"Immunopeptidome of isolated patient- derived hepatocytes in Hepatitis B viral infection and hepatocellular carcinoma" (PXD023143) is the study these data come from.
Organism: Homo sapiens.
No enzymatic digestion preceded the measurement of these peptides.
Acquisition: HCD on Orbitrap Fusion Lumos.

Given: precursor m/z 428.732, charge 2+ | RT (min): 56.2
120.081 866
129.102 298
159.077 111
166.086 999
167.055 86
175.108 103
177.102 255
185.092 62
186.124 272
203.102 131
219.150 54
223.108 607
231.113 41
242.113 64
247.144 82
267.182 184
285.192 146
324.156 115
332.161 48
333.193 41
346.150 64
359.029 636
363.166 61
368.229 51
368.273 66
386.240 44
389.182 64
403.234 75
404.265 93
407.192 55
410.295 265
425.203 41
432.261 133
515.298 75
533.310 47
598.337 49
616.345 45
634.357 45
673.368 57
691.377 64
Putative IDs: {"GKVFTTGF": "near certain, 99%"}
Mods: none
Elemental formula: C41H61N9O11
Backbone bonds with an ion: 6 of 7
Source protein: Coronin-1B (CORO1B, Q9BR76)
Position in protein: 232-239
Protein's organism: Homo sapiens
Measured neutral mass: 855.449 Da
Ion assignments:
120.081: Imm-F
159.077: int TG
166.086: y1
175.108: int TT-CO
185.092: int TT-H2O
186.124: b2
203.102: int TT
219.150: int VF-CO
223.108: y2
247.144: int VF
267.182: b3-H2O
285.192: b3
324.156: y3
404.265: a4
407.192: y4-H2O
425.203: y4
432.261: b4
515.298: b5-H2O
533.310: b5
616.345: b6-H2O
634.357: b6
673.368: b7-H2O
691.377: b7